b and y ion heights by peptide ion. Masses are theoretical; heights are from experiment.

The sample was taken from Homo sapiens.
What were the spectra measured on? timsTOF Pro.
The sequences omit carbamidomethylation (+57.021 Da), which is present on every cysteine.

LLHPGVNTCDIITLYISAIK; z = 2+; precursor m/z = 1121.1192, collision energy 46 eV
260.197	73	y2
331.234	53	y3
364.234	100	b3
418.266	40	y4
531.350	44	y5
617.377	18	b6
694.413	36	y6
807.497	32	y7
832.468	27	b8

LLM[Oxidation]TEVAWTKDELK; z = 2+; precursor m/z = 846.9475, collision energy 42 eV
227.175	48	b2
260.197	57	y2
374.211	100	b3
389.239	25	y3
475.258	38	b4
504.266	64	y4
604.301	40	b5
632.361	26	y5
703.370	28	b6
733.409	27	y6
774.407	19	b7
919.488	31	y7
960.486	29	b8
990.525	31	y8
1061.534	8	b9
1089.594	18	y9
1218.636	16	y10
1304.656	8	b11
1319.684	47	y11
1433.698	14	b12
1466.720	17	y12

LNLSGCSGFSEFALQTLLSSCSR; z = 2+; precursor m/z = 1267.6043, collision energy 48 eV
509.214	68	y4
596.246	100	y5
709.330	63	y6
789.356	23	b8
923.461	16	y8
1051.520	16	y9
1152.499	45	b11
1164.604	18	y10
1235.641	50	y11
1598.784	19	y14

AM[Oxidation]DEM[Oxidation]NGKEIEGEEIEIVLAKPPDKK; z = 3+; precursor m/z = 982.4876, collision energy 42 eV
275.208	25	y2
487.287	29	y4
554.858	32	y10(2+)
584.340	100	y5
610.185	30	b5
712.435	24	y6
724.228	26	b6
783.472	38	y7
798.314	45	b14(2+)
896.556	71	y8
954.538	27	y17(2+)
975.919	19	b17(2+)
995.625	20	y9
1019.059	45	y18(2+)
1025.453	12	b18(2+)
1108.709	7	y10
1117.514	45	b20(2+)
1151.471	21	b10
1230.088	24	b22(2+)
1242.157	54	y22(2+)
1336.127	38	b24(2+)

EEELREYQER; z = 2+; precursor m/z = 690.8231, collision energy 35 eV
432.220	61	y3
595.283	65	y4
657.320	82	b5
724.326	100	y5
1077.485	15	b8
1206.527	38	b9

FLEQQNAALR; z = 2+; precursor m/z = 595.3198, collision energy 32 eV
261.160	13	b2
288.203	62	y2
359.240	100	y3
430.277	64	y4
518.261	45	b4
544.320	79	y5
672.379	12	y6
800.437	43	y7
831.400	27	b7
929.480	50	y8
1042.564	72	y9

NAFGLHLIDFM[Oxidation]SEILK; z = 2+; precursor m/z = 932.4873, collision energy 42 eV
333.156	68	b3
373.281	69	y3
390.177	77	b4
589.356	59	y5
640.320	77	b6
753.404	34	b7
866.488	90	b8
883.459	72	y7
981.515	100	b9
998.486	41	y8
1111.570	44	y9
1128.584	17	b10
1224.654	55	y10
1361.713	17	y11

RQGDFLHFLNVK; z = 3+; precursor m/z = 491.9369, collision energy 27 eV
246.181	14	y2
285.167	5	b2
342.188	11	b3
360.224	8	y3
379.221	9	y6(2+)
427.717	83	b7(2+)
457.215	100	b4
473.308	10	y4
501.251	30	b8(2+)
509.298	18	y8(2+)
557.793	24	b9(2+)
595.322	17	y10(2+)
604.284	38	b5
614.815	14	b10(2+)
620.377	22	y5
664.349	24	b11(2+)
717.368	55	b6
757.436	19	y6
854.427	12	b7
1001.495	12	b8
1189.636	5	y10
1228.622	9	b10

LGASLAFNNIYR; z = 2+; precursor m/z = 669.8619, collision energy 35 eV
242.150	8	b3
329.182	22	b4
338.182	8	y2
442.266	15	b5
451.266	14	y3
513.303	3	b6
565.309	17	y4
660.372	13	b7
679.352	32	y5
774.414	10	b8
826.421	100	y6
897.458	74	y7
1010.542	23	y8
1097.574	21	y9
1164.605	3	b11
1168.611	16	y10
1225.632	26	y11

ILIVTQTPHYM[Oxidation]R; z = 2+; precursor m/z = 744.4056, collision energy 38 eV
227.175	77	b2
322.154	19	y2
340.259	52	b3
439.328	19	b4
485.218	57	y3
540.376	26	b5
622.277	32	y4
668.434	15	b6
719.329	100	y5
769.482	5	b7
820.377	12	y6
866.535	19	b8
948.436	44	y7
1049.483	38	y8
1148.552	37	y9
1261.636	21	y10
1313.692	4	b11